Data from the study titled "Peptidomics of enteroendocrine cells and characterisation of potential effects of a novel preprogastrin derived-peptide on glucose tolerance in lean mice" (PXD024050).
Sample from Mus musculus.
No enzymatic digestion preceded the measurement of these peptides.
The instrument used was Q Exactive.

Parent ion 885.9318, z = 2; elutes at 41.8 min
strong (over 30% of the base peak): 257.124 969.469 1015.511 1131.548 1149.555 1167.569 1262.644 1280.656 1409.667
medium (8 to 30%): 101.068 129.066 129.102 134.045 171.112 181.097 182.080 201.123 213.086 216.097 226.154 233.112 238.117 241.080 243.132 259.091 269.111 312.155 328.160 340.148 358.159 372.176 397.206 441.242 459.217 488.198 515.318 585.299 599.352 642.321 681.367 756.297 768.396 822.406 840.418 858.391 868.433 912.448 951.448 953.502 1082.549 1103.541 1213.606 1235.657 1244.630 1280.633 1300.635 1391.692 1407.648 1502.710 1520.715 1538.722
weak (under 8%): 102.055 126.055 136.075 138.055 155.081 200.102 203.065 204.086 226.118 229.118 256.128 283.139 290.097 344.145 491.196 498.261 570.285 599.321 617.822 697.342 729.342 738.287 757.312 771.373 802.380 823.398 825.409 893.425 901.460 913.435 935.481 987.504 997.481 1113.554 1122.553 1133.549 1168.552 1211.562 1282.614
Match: GAQAPKGASGSGPTIEEVD (0.99)
Mods: none | Elemental formula: C73H119N21O30 | Theoretical neutral mass: 1769.8432 Da | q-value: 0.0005 | Measured neutral mass: 1769.849 Da | Order taken from the database: G1-A2, P5-A8, P13-T14
Peak annotations:
  134.045 y1
  233.112 y2
  491.196 y4
  802.380 y7
  129.066 b2
  257.124 b3
  328.160 b4
  681.367 b8
  768.396 b9
  825.409 b10
  912.448 b11
  969.469 b12
  1167.569 b14
  1280.656 b15
  1538.722 b17
  344.145 y3-H2O
  1149.555 b14-H2O
  1262.644 b15-H2O
  1391.692 b16-H2O
  1520.715 b17-H2O
  216.097 internal-GAS
  238.117 internal-GPT-H2O
  256.128 internal-GPT
  340.148 internal-EEV-H2O
  358.159 internal-EEV
  372.176 internal-IEE
  441.242 internal-PKGAS
  102.055 E immonium